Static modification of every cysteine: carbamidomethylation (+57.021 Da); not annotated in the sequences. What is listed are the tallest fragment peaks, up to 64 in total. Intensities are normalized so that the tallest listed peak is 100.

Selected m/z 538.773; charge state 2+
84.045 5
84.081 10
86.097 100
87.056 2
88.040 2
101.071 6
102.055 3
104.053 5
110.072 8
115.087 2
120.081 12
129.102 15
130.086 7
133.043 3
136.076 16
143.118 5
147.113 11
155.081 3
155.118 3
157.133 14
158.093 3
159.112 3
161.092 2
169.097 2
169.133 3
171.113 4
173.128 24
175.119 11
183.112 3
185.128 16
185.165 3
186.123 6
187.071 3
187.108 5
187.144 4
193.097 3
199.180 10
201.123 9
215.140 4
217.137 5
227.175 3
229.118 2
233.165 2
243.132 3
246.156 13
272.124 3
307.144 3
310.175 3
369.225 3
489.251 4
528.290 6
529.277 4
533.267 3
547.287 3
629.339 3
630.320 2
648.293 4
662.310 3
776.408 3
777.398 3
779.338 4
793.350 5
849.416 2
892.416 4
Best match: IAIMDTADAR
Match probability: 99%
Mods: none
Chemical formula: C44H77N13O16S
Theoretical neutral mass: 1075.5332 Da
Explained intensity: 40%
Bond coverage: 6 of 9
Neutral mass: 1075.531 Da
Residues whose order the peaks leave open: I1-A2, T6-D8
Fragment annotation: L/I immonium (86.097) | b2 (185.128) | a2 (157.133) | y2 (246.156) | y1 (175.119) | M immonium (104.053) | y7 (779.338) | y8 (892.416) | y6 (648.293) | y5 (533.267) | y1-17 (158.093) | D immonium (88.040)

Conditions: Sample conditions: organism: human gut metagenome; material: feces. The sample was digested using trypsin. Analysis was carried out on Q Exactive HF.